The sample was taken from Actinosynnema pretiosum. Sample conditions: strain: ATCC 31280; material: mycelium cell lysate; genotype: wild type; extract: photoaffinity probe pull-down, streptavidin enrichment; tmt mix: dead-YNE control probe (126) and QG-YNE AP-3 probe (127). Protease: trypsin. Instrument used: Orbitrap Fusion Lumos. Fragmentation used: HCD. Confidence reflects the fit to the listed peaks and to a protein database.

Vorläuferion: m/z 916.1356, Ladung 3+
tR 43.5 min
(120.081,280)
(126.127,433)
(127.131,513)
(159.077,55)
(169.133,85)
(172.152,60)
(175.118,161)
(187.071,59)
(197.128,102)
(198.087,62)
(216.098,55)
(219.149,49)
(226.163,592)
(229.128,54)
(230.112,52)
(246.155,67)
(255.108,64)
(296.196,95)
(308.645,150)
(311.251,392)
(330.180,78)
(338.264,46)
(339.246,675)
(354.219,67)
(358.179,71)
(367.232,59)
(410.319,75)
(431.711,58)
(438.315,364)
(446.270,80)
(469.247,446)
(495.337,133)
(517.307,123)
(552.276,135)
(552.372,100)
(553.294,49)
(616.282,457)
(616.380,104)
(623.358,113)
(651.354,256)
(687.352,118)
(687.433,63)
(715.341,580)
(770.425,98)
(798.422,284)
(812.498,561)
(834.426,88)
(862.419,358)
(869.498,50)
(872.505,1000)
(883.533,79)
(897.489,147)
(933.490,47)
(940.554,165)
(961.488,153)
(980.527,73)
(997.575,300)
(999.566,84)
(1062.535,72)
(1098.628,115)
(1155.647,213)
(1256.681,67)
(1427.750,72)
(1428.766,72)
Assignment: LKGADMVFVTAGEGGGTGTGGAPVVASIAR (90%)
Formula: C118H196N34O39S | Theoretical neutral mass: 2745.4120 Da | Error: -9.8 ppm | Intensity explained: 24% | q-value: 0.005 | Protein: Cell division protein FtsZ (ftsZ, A0AA45L3Z0) | Species: Actinosynnema pretiosum
Annotated peaks: imm F 120.081, y1+ 175.118, internal GGT-H2O 198.087, internal GGT 216.098, y2-NH3+ 229.128, internal TAG 230.112, y2+ 246.155, internal PVV 296.196, internal APVV 367.232, y4+ 446.270, y5+ 517.307, y6+ 616.380, y8+ 812.498, y20-NH3++ 834.426, y9+ 883.533, y10+ 940.554, y11+ 997.575, y12+ 1098.628, y13+ 1155.647, y14+ 1256.681, y17+ 1427.750